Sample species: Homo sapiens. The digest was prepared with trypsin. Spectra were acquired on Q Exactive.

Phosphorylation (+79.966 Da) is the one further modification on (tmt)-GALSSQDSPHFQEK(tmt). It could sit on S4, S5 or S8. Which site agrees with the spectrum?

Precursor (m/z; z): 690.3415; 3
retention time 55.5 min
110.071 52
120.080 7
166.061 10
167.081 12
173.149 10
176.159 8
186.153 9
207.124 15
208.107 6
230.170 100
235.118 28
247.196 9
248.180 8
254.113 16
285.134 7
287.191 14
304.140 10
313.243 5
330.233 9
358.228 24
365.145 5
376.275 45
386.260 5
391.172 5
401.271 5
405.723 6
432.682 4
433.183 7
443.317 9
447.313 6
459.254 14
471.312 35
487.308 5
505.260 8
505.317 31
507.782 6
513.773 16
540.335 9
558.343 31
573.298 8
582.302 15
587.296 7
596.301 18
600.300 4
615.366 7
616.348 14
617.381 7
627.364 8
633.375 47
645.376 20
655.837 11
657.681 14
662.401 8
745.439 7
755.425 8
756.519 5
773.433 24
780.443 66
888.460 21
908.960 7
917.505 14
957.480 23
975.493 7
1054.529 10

Result: site S8, (tmt)-GALSSQDS(ph)PHFQEK(tmt). The signal assigned to b5+ at 645.376, b6+ at 773.433 and b7+ at 888.460 is compatible with S8 and not with S5. Placement on S8 fits b4+ at 558.343, b6+ at 773.433 and b7+ at 888.460; placement on S4 does not.

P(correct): 99%
Peak labels:
immonium H	110.07
immonium F	120.08
internal PH-CO	207.12
cleaved tag	230.17
internal PH	235.12
internal HF	285.13
b1+	287.19
a2+	330.23
b2+	358.23
y1+	376.28
a3+	443.32
y5++	459.25
b3+	471.31
y2-H2O+	487.31
y2+	505.32
y6++	507.78
b4-H2O+	540.34
b4+	558.34
b10-H3PO4++	596.30
y3-H2O+	615.37
y3-NH3+	616.35
a5+	617.38
b5-H2O+	627.36
y3+	633.38
b5+	645.38
prec-H3PO4+++	657.68
a6+	745.44
b6-H2O+	755.43
b6+	773.43
y4+	780.44
b7+	888.46
y5+	917.51
b8-H3PO4+	957.48
b9-H3PO4+	1054.53